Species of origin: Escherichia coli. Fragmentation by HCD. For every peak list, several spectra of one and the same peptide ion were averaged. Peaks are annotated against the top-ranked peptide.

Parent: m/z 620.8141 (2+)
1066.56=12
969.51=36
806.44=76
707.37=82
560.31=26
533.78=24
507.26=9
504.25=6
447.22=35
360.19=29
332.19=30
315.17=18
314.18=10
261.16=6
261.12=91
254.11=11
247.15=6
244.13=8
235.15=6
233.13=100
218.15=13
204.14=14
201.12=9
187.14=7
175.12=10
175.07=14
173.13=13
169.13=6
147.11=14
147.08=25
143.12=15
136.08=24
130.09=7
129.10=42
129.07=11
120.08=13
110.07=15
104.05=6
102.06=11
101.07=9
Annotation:
147.11  y1 +K
204.14  y2 +G
332.19  y3 +Q
447.22  y4 +D
560.31  y5 +I
707.37  y6 +F
806.44  y7 +V
969.51  y8 +Y
1066.56  y9 +P
533.78  y9(2+)
175.07  b2 +SS
129.10  y1-H2O
130.09  y1-NH3
314.18  y3-H2O
315.17  y3-NH3
254.11  b3-H2O
147.08  a2
244.13  a3
233.13  internal PY-CO
247.15  internal VF
261.12  internal PY
261.16  internal FI
360.19  internal PYV
504.25  internal FIDQ
507.26  internal PYVF
101.07  imm. Q
120.08  imm. F
136.08  imm. Y
Putative IDs:
1. SSPYVFIDQGK (0.99)
Mods: none
Chemical formula: C57H85N13O18
Share of listed intensity explained: 86%